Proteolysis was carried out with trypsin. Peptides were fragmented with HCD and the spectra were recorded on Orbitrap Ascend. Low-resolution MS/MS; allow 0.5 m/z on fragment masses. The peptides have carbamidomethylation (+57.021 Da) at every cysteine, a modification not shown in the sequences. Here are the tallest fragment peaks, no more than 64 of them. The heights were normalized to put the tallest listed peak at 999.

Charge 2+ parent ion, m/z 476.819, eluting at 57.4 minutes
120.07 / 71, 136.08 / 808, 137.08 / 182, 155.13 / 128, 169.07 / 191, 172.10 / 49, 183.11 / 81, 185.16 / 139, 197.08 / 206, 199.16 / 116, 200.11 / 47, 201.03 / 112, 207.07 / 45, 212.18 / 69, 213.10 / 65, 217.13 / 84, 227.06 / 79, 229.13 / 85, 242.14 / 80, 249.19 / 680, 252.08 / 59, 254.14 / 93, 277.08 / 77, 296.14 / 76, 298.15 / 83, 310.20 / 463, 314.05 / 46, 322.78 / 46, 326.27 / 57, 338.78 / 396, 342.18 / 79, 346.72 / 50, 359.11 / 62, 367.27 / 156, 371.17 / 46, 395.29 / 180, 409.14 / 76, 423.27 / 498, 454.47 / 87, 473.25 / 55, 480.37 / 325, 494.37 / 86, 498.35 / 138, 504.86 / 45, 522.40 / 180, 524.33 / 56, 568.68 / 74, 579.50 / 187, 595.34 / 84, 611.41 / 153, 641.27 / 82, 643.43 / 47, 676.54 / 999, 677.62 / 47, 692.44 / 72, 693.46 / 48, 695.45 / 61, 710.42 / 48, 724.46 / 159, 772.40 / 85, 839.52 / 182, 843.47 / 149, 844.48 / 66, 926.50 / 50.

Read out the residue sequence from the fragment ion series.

Precursor neutral mass is 951.623 Da (m/z 476.819, charge state 2+).

y ions in order from the C-terminus, measured from water plus a proton (19.018):
y 155.13: +136.11 = residues not identified by this step
y 254.14: +99.01 = V
y 367.27: +113.13 = L/I
y 480.37: +113.10 = L/I
y 579.50: +99.13 = V
y 676.54: +97.04 = P
y 839.52: +162.98 = Y
The whole peptide (MH+) lies 113.11 above the last y ion, matching L/I

Take a proton (1.007) as the start and read the b series from the N-terminus:
b2 277.08: +276.07 = possibly E + F, or E + M(+15.99), or L/I + Y
b4 473.25: +196.17 = possibly P + V

The steps fix LYPVLLV<gap 136.11>, where a mass stands for residues that they leave open. Each L may be isoleucine.

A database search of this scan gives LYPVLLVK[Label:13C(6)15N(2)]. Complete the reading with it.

136.11 Da is K[Label:13C(6)15N(2)], whose residues add up to 136.109.
Total: 951.625 Da calculated, 951.623 Da from the precursor.

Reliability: firm, 99%
Ions assigned: 136.08 is immonium Y; 155.13 is y_1; 249.19 is a_2; 254.14 is y_2; 277.08 is b_2; 338.78 is y_6^2; 367.27 is y_3; 473.25 is b_4; 480.37 is y_4; 579.50 is y_5; 676.54 is y_6; 677.62 is y_6 iso1; 839.52 is y_7